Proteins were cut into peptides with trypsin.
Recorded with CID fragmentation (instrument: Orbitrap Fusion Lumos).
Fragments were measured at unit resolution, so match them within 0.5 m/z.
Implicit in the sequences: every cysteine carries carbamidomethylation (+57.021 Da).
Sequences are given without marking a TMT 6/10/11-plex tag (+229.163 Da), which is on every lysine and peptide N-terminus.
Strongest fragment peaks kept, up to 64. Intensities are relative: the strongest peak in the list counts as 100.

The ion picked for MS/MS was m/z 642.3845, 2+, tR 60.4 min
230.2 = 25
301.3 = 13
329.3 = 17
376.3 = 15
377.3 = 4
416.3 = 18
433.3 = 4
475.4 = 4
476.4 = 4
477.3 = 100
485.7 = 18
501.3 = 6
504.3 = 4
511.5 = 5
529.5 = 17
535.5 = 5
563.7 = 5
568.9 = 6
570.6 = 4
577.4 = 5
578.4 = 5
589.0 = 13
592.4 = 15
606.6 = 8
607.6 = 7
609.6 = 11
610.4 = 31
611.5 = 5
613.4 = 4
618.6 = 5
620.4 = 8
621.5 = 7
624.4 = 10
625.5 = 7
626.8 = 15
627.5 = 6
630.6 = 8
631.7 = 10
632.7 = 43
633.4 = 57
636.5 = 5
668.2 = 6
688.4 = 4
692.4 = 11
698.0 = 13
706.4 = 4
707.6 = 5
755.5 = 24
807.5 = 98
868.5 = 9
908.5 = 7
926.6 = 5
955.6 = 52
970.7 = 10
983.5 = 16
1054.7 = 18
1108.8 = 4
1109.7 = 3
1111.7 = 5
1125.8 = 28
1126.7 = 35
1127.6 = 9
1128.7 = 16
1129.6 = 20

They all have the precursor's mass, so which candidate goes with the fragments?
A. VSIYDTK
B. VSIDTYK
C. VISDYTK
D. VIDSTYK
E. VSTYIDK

VSIYDTK, listed as A. Matched b and y ion counts: 12 for A, 8 for B, 8 for C, 4 for D and 6 for E.

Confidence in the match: almost certain, 98%
Annotation:
| m/z | ion |
|---|---|
| 301.3 | a1 |
| 329.3 | b1 |
| 376.3 | y1 |
| 377.3 | y1 M+1 |
| 416.3 | b2 |
| 477.3 | y2 |
| 501.3 | a3 |
| 511.5 | b3-H2O |
| 529.5 | b3 |
| 592.4 | y3 |
| 633.4 | parent-H2O^2+ |
| 692.4 | b4 |
| 755.5 | y4 |
| 807.5 | b5 |
| 868.5 | y5 |
| 908.5 | b6 |
| 955.6 | y6 |